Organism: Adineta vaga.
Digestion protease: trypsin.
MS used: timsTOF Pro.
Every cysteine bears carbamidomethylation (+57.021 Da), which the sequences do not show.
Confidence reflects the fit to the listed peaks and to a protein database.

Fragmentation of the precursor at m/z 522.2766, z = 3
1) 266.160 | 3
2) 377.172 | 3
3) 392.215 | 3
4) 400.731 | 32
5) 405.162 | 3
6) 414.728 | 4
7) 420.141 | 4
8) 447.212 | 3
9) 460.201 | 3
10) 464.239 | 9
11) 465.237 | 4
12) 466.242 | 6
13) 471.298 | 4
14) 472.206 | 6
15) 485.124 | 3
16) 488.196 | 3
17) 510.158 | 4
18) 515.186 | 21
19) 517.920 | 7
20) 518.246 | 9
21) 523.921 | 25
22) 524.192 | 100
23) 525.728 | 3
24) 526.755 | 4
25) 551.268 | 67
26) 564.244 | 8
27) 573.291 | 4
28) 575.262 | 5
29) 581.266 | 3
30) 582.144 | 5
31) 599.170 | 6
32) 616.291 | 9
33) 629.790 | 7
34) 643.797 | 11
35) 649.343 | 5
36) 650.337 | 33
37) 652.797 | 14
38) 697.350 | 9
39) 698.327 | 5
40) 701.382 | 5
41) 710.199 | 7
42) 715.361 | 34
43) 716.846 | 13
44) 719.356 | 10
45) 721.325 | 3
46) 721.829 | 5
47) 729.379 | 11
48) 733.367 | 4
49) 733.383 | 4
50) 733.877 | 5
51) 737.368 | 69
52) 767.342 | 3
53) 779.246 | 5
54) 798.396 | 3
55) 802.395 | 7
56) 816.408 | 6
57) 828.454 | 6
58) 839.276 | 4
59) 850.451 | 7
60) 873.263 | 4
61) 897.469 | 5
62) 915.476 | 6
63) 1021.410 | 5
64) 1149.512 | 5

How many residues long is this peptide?
The peptide has 14 residues.

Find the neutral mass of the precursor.
Take the m/z, subtract 1.00728, multiply what remains by 3, and you get 1563.808 Da.

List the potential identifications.
1. VKKDDEISVSSETK - 0.99

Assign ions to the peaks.
464.239 → y4
551.268 → y5
650.337 → y6
737.368 → y7
850.451 → y8
733.367 → y13++
471.298 → b4
715.361 → b6
828.454 → b7
414.728 → b7++
915.476 → b8
447.212 → y4-NH3
719.356 → y7-H2O
697.350 → b6-H2O
698.327 → b6-NH3
897.469 → b8-H2O
405.162 → int. SSET
488.196 → int. KDDE

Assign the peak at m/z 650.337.
That's y6 at m/z 650.337, in other words the last 6 residues (VSSETK), charge 1+.

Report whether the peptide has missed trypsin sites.
Count: 2. Location: after K2 and K3.